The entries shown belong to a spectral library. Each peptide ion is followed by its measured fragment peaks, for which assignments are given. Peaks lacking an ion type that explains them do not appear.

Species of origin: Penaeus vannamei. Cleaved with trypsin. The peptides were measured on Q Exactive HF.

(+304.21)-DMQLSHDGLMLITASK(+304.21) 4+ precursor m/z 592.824
101.071  35 "imm(Q)"
110.072  18 "imm(H)"
420.233  15 "b1"
451.318  42 "y1"
538.344  52 "y2"
566.272  15 "b7²⁺"
594.783  46 "b8²⁺"
609.382  15 "y3"
650.357  16 "y15³⁺"
651.325  100 "b9²⁺"
710.434  19 "y4"
716.845  63 "b10²⁺"
773.386  19 "b11²⁺"
Conf.: very strong, 99%

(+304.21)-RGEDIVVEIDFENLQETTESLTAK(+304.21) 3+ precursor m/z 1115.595
101.071  9 "imm(Q)"
229.118  11 "int. DI"
242.149  9 "int. LQ"
244.093  11 "int. EN"
258.109  10 "int. QE"
381.704  20 "b4²⁺"
391.160  10 "int. FEN"
438.247  16 "b5²⁺"
451.315  79 "y1"
461.308  8 "b1"
487.781  41 "b6²⁺"
522.353  43 "y2"
537.316  28 "b7²⁺"
601.837  79 "b8²⁺"
623.402  55 "y3"
658.378  16 "b9²⁺"
715.893  100 "b10²⁺"
736.486  19 "y4"
762.406  37 "b4"
789.428  14 "b11²⁺"
823.517  38 "y5"
853.949  31 "b12²⁺"
875.496  19 "b5"
910.971  50 "b13²⁺"
952.570  17 "y6"
967.513  22 "b14²⁺"
974.559  31 "b6"
1031.547  10 "b15²⁺"
1053.610  23 "y7"
1073.629  32 "b7"
1096.059  10 "b16²⁺"
1154.659  27 "y8"
1202.669  33 "b8"
1283.697  21 "y9"
1315.751  16 "b9"
1411.754  12 "y10"
1430.776  22 "b10"
Conf.: very strong, 99%

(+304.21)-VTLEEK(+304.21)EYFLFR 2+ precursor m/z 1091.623
136.076  15 "imm(Y)"
175.118  59 "y1"
376.284  12 "a1"
404.277  100 "b1"
487.315  17 "b2-H2O"
505.328  20 "b2"
618.407  12 "b3"
745.403  15 "y5"
1083.105  13 "prec-NH3²⁺"
1306.746  10 "y7"
1435.786  12 "y8"
1677.913  10 "y10"
1778.966  38 "y11"
Conf.: very strong, 99%

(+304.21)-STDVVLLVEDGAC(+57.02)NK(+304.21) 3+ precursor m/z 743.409
102.056  13 "imm(E)"
133.043  20 "imm(C(cam))"
451.315  66 "y1"
540.756  11 "y7-NH3²⁺"
565.360  30 "y2"
608.317  32 "b3"
707.385  58 "b4"
725.398  37 "y3"
806.455  100 "b5"
853.454  26 "y5"
919.539  83 "b6"
968.471  25 "y6"
1032.625  34 "b7"
1080.507  14 "y7-NH3"
1097.523  15 "y7"
1196.580  11 "y8"
Conf.: very strong, 99%